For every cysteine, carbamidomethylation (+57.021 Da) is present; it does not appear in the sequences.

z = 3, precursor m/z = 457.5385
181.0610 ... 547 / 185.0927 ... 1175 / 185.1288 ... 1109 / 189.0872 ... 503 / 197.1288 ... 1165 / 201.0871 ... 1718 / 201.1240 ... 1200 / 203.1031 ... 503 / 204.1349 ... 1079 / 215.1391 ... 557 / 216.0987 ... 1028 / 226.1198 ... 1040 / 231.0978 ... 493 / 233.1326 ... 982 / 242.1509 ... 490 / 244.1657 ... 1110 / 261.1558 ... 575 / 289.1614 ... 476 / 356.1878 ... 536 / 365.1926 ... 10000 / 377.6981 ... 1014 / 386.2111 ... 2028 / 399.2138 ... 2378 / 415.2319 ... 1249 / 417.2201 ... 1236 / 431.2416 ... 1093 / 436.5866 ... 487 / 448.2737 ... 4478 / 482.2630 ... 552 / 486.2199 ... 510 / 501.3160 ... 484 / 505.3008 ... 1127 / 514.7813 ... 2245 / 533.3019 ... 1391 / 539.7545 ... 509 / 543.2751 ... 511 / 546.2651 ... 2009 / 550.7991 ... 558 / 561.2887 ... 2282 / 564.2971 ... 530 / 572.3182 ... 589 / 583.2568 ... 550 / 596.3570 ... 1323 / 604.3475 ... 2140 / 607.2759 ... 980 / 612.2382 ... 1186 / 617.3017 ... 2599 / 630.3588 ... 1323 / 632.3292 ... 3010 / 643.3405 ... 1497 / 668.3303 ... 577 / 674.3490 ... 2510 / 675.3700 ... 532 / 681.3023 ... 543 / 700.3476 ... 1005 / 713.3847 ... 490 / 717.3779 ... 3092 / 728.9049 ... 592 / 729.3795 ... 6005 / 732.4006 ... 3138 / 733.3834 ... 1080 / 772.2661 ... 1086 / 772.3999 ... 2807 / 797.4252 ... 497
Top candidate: SQYEVM[Oxidation]AEQNR [90%]
Matched intensity: 12%; Bond coverage: 6 of 10; From protein: Keratin, type I cytoskeletal 19 (KRT19, P08727); Precursor neutral mass: 1369.594 Da; Residues the ladder does not order: S1-Q2, Y3-V5, N10-R11
Fragment annotation:
216.0987 b_2
289.1614 y_2
399.2138 y_3-H2O
417.2201 y_3
546.2651 y_4
607.2759 b_5
617.3017 y_5

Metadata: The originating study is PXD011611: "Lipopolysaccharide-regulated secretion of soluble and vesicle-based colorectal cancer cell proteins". The analysed material came from Homo sapiens. Six colorectal cancer cell lines were exposed to lipopolysaccharide or left untreated to mimic perioperative bacterial product exposure. Their secretomes were split into soluble and extracellular vesicle fractions and profiled by label-free proteomics. The sample: health: colorectal cancer. Enzyme: trypsin. The fragmentation method was HCD, and the measurements were made on Q Exactive.